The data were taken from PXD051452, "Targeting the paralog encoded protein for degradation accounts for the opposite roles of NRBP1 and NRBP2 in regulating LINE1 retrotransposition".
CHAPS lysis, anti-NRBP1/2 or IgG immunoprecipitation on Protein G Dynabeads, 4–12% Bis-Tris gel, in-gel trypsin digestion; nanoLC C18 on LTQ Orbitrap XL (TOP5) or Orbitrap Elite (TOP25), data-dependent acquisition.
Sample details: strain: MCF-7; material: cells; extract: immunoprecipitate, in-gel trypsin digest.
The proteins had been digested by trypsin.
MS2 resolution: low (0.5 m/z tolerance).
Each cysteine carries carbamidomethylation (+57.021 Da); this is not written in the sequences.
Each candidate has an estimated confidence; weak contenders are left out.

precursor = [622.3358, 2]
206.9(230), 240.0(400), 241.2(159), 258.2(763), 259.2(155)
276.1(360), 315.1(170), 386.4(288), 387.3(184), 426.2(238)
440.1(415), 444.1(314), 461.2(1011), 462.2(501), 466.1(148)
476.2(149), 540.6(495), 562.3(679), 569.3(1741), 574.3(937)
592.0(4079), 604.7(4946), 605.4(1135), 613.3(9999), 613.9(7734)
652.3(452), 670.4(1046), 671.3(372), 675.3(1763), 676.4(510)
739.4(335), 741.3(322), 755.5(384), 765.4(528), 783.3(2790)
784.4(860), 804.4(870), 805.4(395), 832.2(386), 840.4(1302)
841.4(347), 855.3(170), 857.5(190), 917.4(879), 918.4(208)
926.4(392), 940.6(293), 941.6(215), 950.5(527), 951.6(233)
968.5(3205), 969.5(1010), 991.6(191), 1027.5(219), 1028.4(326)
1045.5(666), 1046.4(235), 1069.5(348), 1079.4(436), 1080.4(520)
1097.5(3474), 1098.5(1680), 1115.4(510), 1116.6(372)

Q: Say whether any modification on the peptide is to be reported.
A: Yes - acetylation on the N-terminus.

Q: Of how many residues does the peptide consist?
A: The peptide has 10 residues.

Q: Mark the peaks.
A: 258.2: y2-H2O; 276.1: y2; 440.1: b3; 444.1: y4-NH3; 461.2: y4; 569.3: b4; 574.3: y5; 613.3: parent-H2O²⁺; 652.3: b5-H2O; 670.4: b5; 671.3: b5+i; 675.3: y6; 676.4: y6+i; 765.4: b6-H2O; 783.3: b6; 784.4: b6+i; 804.4: y7; 805.4: y7+i; 840.4: b7; 841.4: b7+i; 917.4: y8; 918.4: y8+i; 940.6: a8; 950.5: b8-H2O; 951.6: b8-H2O+i; 968.5: b8; 969.5: b8+i; 1027.5: y9-H2O; 1028.4: y9-NH3; 1045.5: y9; 1046.4: y9+i; 1069.5: a9; 1079.4: b9-H2O; 1080.4: b9-NH3; 1097.5: b9; 1098.5: b9+i

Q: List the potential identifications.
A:
1. (ac)-RQLETLGQEK	85%